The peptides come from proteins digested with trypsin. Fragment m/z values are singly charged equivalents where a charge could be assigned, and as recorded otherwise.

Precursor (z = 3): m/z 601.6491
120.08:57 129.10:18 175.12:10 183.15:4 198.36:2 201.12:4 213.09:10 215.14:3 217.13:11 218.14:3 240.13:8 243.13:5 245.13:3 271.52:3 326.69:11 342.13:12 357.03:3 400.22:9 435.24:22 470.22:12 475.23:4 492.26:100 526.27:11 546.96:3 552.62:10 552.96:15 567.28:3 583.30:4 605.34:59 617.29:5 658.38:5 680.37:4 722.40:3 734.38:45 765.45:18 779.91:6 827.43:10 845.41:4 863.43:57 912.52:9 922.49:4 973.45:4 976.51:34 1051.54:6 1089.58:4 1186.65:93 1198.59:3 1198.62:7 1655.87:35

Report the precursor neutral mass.
The calculation (m/z − 1.00728) × 3 returns 1801.925 Da.

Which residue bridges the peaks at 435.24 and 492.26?
It works out to 57.02, which fits glycine (G) (residue mass 57.02).

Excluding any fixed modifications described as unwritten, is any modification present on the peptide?
No.

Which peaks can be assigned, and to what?
mz,ion
120.08,immonium F
175.12,y1
213.09,int(PD)
215.14,int(LE-CO)
217.13,a2
243.13,int(LE)
245.13,b2
342.13,int(PDE)
435.24,y3
470.22,int(PDEK)
475.23,y4-NH3
492.26,y4
526.27,b9-H2O++
552.62,y14+++
567.28,int(PDEKP)
605.34,y5
617.29,b5
680.37,int(PDEKPI)
722.40,y12++
734.38,y6
779.91,y13++
827.43,b7
863.43,y7
976.51,y8
1051.54,b9-H2O
1186.65,y10
1198.59,b10
1655.87,y14

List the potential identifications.
FPDEKPILEELGPYR
P(correct): 0.99